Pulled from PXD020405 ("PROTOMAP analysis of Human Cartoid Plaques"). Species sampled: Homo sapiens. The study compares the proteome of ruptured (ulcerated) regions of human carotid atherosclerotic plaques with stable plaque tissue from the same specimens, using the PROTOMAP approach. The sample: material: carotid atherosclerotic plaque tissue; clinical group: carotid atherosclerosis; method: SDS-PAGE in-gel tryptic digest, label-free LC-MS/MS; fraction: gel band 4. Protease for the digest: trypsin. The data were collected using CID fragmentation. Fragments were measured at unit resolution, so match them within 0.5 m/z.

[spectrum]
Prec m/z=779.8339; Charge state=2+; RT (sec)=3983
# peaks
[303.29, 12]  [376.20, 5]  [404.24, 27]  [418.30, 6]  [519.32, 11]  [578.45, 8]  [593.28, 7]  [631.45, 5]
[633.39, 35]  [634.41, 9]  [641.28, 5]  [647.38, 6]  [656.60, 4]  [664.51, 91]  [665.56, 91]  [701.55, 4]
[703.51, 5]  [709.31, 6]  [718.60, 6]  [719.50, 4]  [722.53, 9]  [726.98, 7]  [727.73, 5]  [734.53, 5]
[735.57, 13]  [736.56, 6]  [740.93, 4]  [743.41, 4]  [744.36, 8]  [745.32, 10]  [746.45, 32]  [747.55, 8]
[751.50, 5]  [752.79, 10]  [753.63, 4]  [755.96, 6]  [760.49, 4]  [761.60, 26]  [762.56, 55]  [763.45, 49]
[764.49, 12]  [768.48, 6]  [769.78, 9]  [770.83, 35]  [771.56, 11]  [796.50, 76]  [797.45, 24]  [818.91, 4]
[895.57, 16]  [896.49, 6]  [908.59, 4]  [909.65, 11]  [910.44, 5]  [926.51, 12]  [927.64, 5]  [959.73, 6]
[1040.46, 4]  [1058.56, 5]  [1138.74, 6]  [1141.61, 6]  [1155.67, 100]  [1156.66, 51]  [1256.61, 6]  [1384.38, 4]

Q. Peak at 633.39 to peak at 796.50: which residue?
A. Here the gap is 163.11, a match for tyrosine (Y) with its residue mass of 163.06.

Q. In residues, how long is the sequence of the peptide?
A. Residue count: 12.

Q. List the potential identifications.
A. DNC[+71.0371]PYVYNTDQR
Confidence: 90%

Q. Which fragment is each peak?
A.
y(2): 303.29
a(3): 376.20
b(3): 404.24
y(3): 418.30
y(4): 519.32
y(9)^2: 578.45
y(5): 633.39
y(5) iso1: 634.41
b(5)-NH3: 647.38
b(5): 664.51
y(10)^2: 665.56
y(11)^2: 722.53
b(6)-H2O: 745.32
b(6)-NH3: 746.45
b(6)-NH3 iso1: 747.55
p-H2O^2: 770.83
y(6): 796.50
y(6) iso1: 797.45
y(7): 895.57
y(7) iso1: 896.49
b(7)-H2O: 908.59
b(7): 926.51
b(7) iso1: 927.64
b(8): 1040.46
y(8): 1058.56
b(9): 1141.61
y(9): 1155.67
y(9) iso1: 1156.66
b(10): 1256.61

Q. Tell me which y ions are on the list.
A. y2, y3, y4, y5, y6, y7, y8, y9, y10 and y11.

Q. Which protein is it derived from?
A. Thrombospondin-2 (THBS2, P35442), residues 813 to 824.